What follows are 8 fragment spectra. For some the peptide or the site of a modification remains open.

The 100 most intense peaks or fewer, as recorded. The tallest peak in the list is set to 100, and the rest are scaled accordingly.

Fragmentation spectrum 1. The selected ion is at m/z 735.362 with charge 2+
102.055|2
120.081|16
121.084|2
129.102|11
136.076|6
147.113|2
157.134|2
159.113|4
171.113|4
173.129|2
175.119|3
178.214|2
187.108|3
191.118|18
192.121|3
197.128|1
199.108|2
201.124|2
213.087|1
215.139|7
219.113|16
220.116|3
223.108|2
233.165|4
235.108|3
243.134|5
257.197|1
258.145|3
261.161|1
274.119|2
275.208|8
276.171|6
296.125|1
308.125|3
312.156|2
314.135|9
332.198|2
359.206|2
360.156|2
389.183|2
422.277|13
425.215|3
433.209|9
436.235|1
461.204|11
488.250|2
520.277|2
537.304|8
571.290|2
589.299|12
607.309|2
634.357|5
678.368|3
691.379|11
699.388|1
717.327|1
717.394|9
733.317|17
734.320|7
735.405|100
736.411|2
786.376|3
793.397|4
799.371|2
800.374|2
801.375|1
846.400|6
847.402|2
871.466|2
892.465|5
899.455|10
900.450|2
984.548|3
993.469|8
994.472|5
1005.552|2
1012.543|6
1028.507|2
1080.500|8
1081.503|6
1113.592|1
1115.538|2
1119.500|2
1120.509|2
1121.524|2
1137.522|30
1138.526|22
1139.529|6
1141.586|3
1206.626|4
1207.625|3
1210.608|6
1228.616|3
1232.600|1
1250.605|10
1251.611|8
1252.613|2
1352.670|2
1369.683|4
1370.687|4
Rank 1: no confident match

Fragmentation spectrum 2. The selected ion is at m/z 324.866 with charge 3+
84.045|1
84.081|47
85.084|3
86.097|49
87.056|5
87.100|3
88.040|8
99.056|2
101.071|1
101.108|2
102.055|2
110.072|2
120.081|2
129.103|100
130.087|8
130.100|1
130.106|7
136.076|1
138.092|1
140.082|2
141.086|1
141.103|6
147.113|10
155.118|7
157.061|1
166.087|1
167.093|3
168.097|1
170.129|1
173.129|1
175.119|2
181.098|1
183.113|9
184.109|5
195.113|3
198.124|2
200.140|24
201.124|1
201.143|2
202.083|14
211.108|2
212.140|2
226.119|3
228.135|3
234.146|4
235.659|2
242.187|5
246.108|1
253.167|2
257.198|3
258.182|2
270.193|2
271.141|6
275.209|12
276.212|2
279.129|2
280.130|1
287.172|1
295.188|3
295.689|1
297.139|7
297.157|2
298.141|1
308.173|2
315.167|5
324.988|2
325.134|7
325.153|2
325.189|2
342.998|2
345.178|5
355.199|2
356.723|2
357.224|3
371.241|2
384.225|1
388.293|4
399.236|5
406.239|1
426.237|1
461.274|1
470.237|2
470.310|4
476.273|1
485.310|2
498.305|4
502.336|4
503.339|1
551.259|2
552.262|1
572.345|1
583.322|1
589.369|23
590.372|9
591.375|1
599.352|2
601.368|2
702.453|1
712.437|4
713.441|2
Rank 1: (ac)-NILSNIKK selected as M+1
P(correct): 90%
Matched intensity: 58%; Order not shown by the fragments: none
Assigned peaks: imm. K-NH3 = 84.081, imm. K-NH3 isotope = 85.084, imm. L/I = 86.097, imm. N = 87.056, imm. L/I isotope = 87.100, imm. K = 101.108, y1-H2O = 129.103, y1-NH3 = 130.087, y1-H2O isotope = 130.106, y1 = 147.113, b1 = 157.061, y2-H2O = 257.198, y2-NH3 = 258.182, y2 = 275.209, y2 isotope = 276.212, y5^2+ = 295.188, y5^2+ isotope = 295.689, LSN-H2O internal = 297.157, LSN internal = 315.167, y3 = 388.293, y4-NH3 = 485.310, y4 = 502.336, y4 isotope = 503.339, y5-NH3 = 572.345, y5 = 589.369, y5 isotope = 590.372, y5 2nd isotope = 591.375, y6 = 702.453

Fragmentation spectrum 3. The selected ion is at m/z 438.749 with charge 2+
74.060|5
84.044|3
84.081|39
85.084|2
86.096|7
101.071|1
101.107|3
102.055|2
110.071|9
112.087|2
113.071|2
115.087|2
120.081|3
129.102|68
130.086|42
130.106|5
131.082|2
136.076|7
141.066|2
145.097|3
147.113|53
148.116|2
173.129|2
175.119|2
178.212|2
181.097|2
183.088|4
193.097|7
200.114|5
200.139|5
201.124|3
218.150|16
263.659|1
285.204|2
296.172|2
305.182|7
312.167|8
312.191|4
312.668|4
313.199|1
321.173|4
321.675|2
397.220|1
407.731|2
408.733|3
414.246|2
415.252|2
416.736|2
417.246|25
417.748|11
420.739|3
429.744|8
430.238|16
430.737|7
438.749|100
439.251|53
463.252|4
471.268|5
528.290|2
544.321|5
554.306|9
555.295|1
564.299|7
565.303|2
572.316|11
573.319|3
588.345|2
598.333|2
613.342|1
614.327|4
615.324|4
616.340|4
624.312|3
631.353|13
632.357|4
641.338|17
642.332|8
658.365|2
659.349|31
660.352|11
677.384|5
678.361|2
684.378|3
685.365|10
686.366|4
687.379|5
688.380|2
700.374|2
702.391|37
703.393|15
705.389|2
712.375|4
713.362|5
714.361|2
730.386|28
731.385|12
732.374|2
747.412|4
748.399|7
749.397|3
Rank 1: none found

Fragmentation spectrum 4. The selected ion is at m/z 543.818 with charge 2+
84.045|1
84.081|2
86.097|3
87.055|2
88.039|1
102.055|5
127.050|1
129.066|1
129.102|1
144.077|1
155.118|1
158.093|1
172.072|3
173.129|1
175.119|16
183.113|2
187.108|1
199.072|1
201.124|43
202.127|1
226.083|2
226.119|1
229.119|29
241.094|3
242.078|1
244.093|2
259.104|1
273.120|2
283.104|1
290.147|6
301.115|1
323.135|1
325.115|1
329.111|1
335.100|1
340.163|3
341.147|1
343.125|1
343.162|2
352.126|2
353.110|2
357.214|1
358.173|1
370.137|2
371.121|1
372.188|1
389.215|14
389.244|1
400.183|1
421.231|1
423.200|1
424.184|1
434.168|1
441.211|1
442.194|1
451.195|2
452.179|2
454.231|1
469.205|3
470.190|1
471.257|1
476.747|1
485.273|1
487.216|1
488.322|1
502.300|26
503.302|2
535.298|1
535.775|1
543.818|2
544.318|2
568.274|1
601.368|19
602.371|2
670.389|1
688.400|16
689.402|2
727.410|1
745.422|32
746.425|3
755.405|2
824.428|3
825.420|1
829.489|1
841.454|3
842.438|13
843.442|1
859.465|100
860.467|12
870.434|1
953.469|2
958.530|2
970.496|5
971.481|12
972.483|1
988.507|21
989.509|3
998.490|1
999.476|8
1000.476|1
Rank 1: N(deam)IVKEIVDR
P(correct): 85%
Close rivals: NIVKEIVDR selected as M+1 [5%]
The extra dalton could be deamidation or an isotope peak.
Matched intensity: 32%; Order not shown by the fragments: N1-I2, V3-E5
Assigned peaks, assuming the first: imm. E-H2O = 84.045, imm. K-NH3 = 84.081, imm. L/I = 86.097, a1 = 88.039, imm. E = 102.055, y1-NH3 = 158.093, y1 = 175.119, a2 = 201.124, a2 isotope = 202.127, b2 = 229.119, y2-NH3 = 273.120, y2 = 290.147, VKE internal = 357.214, y3-NH3 = 372.188, y3 = 389.215, y4-NH3 = 485.273, y4 = 502.300, y4 isotope = 503.302, p-NH3^2+ = 535.298, p^2+ = 543.818, p^2+ isotope = 544.318

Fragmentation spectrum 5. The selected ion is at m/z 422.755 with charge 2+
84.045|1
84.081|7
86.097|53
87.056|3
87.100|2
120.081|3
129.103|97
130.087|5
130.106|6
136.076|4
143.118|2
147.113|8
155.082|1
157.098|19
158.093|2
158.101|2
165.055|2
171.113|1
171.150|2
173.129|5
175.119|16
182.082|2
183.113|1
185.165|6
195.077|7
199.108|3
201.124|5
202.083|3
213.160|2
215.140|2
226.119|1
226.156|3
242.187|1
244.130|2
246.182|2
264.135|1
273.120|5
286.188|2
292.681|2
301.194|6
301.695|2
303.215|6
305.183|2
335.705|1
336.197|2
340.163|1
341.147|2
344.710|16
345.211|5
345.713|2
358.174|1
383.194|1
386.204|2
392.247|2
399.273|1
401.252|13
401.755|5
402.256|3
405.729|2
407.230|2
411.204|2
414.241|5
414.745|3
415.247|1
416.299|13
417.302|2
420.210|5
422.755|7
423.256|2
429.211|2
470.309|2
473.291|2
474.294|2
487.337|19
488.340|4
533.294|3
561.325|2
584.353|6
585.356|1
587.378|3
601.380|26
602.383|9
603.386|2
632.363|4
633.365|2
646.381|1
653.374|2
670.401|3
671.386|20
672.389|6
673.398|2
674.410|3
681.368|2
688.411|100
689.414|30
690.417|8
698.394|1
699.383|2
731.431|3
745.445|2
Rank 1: (ac)-ISNALKR selected as M+1
P(correct): 90%
Matched intensity: 58%; Order not shown by the fragments: none
Assigned peaks: imm. K-NH3 = 84.081, imm. L/I = 86.097, imm. N = 87.056, imm. L/I isotope = 87.100, y1-NH3 = 158.093, y1 = 175.119, SN internal = 202.083, a2 = 215.140, LK internal = 242.187, SNA internal = 273.120, y2-NH3 = 286.188, y5-NH3^2+ = 292.681, y5^2+ = 301.194, y5^2+ isotope = 301.695, y2 = 303.215, y6-H2O^2+ = 335.705, y6-NH3^2+ = 336.197, y6^2+ = 344.710, y6^2+ isotope = 345.211, y6^2+ 2nd isotope = 345.713, SNAL internal = 386.204, y3-NH3 = 399.273, y3 = 416.299, y3 isotope = 417.302, y4-NH3 = 470.309, y4 = 487.337, y4 isotope = 488.340, y5-NH3 = 584.353, y5-NH3 isotope = 585.356, y5 = 601.380, y5 isotope = 602.383, y5 2nd isotope = 603.386, y6-H2O = 670.401, y6-NH3 = 671.386, y6-NH3 isotope = 672.389, y6-NH3 2nd isotope = 673.398, y6 = 688.411, y6 isotope = 689.414, y6 2nd isotope = 690.417

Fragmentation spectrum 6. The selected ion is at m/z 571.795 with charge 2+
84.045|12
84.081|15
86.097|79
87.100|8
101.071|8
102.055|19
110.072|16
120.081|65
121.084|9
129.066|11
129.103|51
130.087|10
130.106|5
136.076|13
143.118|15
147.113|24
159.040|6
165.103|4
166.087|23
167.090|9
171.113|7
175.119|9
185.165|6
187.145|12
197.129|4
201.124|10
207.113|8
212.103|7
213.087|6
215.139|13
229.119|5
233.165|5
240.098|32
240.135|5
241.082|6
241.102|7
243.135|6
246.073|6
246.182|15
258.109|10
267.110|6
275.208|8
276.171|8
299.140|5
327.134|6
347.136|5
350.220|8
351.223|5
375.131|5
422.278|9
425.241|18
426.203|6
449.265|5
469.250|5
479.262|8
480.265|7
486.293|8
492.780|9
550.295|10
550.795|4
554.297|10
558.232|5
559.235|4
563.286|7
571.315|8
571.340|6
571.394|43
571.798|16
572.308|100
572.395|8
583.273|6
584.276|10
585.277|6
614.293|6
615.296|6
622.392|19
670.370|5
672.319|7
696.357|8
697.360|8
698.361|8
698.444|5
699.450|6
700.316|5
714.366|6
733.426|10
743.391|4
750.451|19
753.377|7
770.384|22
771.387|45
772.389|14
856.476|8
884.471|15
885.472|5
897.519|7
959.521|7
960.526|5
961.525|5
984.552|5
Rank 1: (ac)-DSFQSIFKK selected as M+1
P(correct): 90%
Matched intensity: 31%; Order not shown by the fragments: S5-I6
Assigned peaks: imm. Q-NH3 = 84.045, imm. K-NH3 = 84.081, imm. L/I = 86.097, imm. L/I isotope = 87.100, imm. Q = 101.071, imm. F = 120.081, imm. F isotope = 121.084, y1-H2O = 129.103, y1-NH3 = 130.087, y1-H2O isotope = 130.106, y1 = 147.113, y2 = 275.208, y3 = 422.278, y7^2+ = 449.265, y8^2+ = 492.780, y5 = 622.392, y6-NH3 = 733.426, y6 = 750.451, y7 = 897.519, y8 = 984.552

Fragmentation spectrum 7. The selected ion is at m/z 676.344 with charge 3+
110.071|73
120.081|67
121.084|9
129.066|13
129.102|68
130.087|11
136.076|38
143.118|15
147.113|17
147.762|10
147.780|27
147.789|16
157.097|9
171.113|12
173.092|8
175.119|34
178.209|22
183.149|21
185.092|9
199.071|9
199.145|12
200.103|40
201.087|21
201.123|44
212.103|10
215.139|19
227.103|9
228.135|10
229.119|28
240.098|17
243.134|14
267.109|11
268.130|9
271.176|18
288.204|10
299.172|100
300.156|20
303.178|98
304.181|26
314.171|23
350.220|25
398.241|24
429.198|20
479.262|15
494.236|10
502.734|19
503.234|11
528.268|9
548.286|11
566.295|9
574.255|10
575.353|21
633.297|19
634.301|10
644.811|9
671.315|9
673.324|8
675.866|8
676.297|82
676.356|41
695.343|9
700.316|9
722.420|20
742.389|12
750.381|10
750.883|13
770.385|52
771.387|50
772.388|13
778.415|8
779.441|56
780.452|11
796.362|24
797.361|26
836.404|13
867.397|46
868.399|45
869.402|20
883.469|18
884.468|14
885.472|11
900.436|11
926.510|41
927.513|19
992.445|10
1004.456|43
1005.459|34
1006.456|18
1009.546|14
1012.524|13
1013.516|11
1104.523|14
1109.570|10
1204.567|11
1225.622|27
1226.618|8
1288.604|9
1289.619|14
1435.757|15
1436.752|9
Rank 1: VEAEVPLSEM(ox)FGFSTVLR
P(correct): 99%
Matched intensity: 25%; Order not shown by the fragments: V1-E2, P6-L7, S8-M10, S14-V16
Assigned peaks: imm. F = 120.081, imm. F isotope = 121.084, y1 = 175.119, a2 = 201.123, b2 = 229.119, y2-NH3 = 271.176, y2 = 288.204, b3 = 300.156, b4 = 429.198, b5 = 528.268, PLSEM(ox) internal = 574.255, y5 = 575.353, y6 = 722.420, y13^2+ = 750.381, y13^2+ isotope = 750.883, y7 = 779.441, y7 isotope = 780.452, y8 = 926.510, y8 isotope = 927.513, y9-CH4SO = 1009.546, y11-CH4SO = 1225.622, y11-CH4SO isotope = 1226.618, y11 = 1289.619, y13-CH4SO = 1435.757, y13-CH4SO isotope = 1436.752

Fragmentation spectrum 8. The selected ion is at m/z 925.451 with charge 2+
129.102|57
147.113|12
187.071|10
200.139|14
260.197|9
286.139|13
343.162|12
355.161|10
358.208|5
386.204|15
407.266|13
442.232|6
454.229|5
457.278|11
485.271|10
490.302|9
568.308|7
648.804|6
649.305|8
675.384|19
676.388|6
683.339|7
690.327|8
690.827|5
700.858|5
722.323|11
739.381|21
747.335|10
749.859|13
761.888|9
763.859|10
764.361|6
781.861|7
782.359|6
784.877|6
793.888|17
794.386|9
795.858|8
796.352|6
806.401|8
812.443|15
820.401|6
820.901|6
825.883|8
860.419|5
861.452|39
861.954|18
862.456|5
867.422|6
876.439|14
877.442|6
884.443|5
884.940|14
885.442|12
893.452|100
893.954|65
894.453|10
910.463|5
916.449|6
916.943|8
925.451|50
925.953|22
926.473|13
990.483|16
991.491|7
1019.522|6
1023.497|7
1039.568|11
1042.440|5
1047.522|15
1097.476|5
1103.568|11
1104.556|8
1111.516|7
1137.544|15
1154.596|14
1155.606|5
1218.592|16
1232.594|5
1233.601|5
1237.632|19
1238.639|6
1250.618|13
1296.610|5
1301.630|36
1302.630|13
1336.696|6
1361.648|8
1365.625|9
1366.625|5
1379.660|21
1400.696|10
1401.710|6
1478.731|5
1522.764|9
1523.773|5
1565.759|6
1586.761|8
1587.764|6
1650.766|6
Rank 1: AKGEVM(ox)DLNHGQM(ox)FLK
P(correct): 99%
Matched intensity: 71%; Order not shown by the fragments: A1-K2, G3-E4, G11-Q12
Assigned peaks: y1-H2O = 129.102, y1 = 147.113, b2 = 200.139, y2 = 260.197, GEV internal = 286.139, DLN internal = 343.162, a4 = 358.208, b4 = 386.204, y3 = 407.266, a5 = 457.278, b5 = 485.271, y4-CH4SO = 490.302, b6-CH4SO = 568.308, b12^2+ = 648.804, b12^2+ isotope = 649.305, y6-CH4SO = 675.384, y6-CH4SO isotope = 676.388, b7-CH4SO = 683.339, b13^2+ = 722.323, y6 = 739.381, b7 = 747.335, y14-CH4SO^2+ = 793.888, y14-CH4SO^2+ isotope = 794.386, b14^2+ = 795.858, b14^2+ isotope = 796.352, y7-CH4SO = 812.443, y14^2+ = 825.883, b8 = 860.419, y7 = 876.439, y7 isotope = 877.442, p-CH4SO^2+ = 893.452, p-CH4SO^2+ isotope = 893.954, p-CH4SO^2+ 2nd isotope = 894.453, b9-CH4SO = 910.463, p-H2O^2+ = 916.449, p-NH3^2+ = 916.943, p^2+ = 925.451, p^2+ isotope = 925.953, y8-CH4SO = 926.473, y8 = 990.483, y8 isotope = 991.491, y9-CH4SO = 1039.568, b10-CH4SO = 1047.522, y9 = 1103.568, b11-CH4SO = 1104.556, b10 = 1111.516, y10-CH4SO = 1154.596, y10-CH4SO isotope = 1155.606, y10 = 1218.592, b12-CH4SO = 1232.594, b12-CH4SO isotope = 1233.601, b12 = 1296.610, y11-CH4SO = 1301.630, y11-CH4SO isotope = 1302.630, y11 = 1365.625, y11 isotope = 1366.625, y12-CH4SO = 1400.696, y12-CH4SO isotope = 1401.710, y14-CH4SO = 1586.761, y14-CH4SO isotope = 1587.764, y14 = 1650.766

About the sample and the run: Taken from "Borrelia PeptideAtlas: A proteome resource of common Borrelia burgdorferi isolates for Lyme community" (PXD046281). The sample under study is from Borreliella burgdorferi.